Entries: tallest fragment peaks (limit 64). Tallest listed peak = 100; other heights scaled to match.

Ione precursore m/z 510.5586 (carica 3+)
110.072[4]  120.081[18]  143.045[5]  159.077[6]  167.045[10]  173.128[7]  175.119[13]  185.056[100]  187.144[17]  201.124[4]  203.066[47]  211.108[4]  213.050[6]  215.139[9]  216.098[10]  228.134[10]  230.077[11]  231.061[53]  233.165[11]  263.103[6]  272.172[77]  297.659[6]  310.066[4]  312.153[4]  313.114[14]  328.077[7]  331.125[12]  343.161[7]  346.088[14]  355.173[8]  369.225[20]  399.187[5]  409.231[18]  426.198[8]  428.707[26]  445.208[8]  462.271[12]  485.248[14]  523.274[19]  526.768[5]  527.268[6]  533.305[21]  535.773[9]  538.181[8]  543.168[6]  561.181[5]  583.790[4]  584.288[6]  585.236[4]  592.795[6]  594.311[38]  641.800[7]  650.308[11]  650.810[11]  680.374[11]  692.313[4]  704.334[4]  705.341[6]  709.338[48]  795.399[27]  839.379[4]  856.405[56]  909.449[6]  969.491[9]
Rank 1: DDDNTLFDANHPR
Estimated probability: 99%
PTMs: none | Precursor error: -0.2 ppm | Explained intensity: 67% | Backbone bonds with an ion: 11 of 12 | Protein's organism: Homo sapiens | Precursor neutral mass: 1528.654 Da | Residues whose order the peaks leave open: none
Peaks accounted for: 272.172 = y2+, 856.405 = y7+, 231.061 = b2+, 709.338 = y6+, 203.066 = a2+, 594.311 = y5+, 428.707 = y7++, 523.274 = y4+, 120.081 = imm. F, 409.231 = y3+, 187.144 = internal-TL-CO, 485.248 = y8++, 346.088 = b3+, 313.114 = internal-DNT-H2O, 175.119 = y1+, 331.125 = internal-DNT, 230.077 = internal-DN, 650.810 = y11++ isotope, 650.308 = y11++, 216.098 = internal-NT, 535.773 = y9++, 969.491 = y8+, 215.139 = internal-TL, 355.173 = y6++, 641.800 = y11-NH3++, 328.077 = b3-H2O+, 592.795 = y10++, 297.659 = y5++, 213.050 = b2-H2O+, 543.168 = b5-H2O+, 263.103 = internal-FD, 527.268 = y9-H2O++ isotope, 526.768 = y9-H2O++, 561.181 = b5+, 110.072 = imm. H, 839.379 = y7-NH3+, 583.790 = y10-H2O++, 692.313 = y6-NH3+

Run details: The biological material was derived from Homo sapiens. Fragmentation = HCD.